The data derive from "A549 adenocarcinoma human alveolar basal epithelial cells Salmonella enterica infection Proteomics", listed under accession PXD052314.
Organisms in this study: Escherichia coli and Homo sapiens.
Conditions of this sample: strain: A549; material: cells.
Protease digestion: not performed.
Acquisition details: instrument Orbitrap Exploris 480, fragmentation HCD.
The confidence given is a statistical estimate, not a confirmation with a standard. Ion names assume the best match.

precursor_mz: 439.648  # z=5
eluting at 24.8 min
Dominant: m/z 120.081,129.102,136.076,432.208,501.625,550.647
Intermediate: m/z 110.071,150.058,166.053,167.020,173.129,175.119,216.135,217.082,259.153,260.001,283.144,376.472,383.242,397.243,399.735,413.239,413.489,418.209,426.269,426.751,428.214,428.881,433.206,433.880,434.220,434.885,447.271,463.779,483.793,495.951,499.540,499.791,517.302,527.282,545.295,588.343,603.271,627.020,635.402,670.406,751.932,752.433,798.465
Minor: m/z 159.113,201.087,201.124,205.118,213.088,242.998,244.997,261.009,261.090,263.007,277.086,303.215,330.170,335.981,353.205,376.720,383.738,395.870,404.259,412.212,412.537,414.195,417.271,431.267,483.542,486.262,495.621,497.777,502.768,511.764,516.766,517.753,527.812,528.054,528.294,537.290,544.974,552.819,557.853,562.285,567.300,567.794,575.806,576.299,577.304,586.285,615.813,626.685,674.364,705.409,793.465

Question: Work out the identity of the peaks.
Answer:
120.08 → imm F
136.08 → imm Y
175.12 → y1
216.14 → b2
217.08 → TD internal
303.22 → y2
399.74 → y6²⁺
404.26 → y9³⁺
414.20 → b4-H2O
428.21 → b7²⁺
432.21 → b4
447.27 → y10³⁺
463.78 → y7²⁺
501.63 → y11³⁺
517.30 → a5
527.28 → b5-H2O
545.30 → b5
550.65 → y12³⁺
588.34 → y13³⁺
626.69 → y14³⁺
627.02 → y14³⁺+i
635.40 → y5
670.41 → y10²⁺
751.93 → y11²⁺
752.43 → y11²⁺+i
798.47 → y6

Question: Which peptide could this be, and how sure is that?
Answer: SKTDLFYERKKYGFKKR
Confidence in the match: confident, 99%

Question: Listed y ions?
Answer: y1, y2, y5, y6, y7, y9, y10, y11, y12, y13 and y14.

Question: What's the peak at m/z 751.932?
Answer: m/z 751.932: y11²⁺, the last 11 residues (YERKKYGFKKR), charge 2+.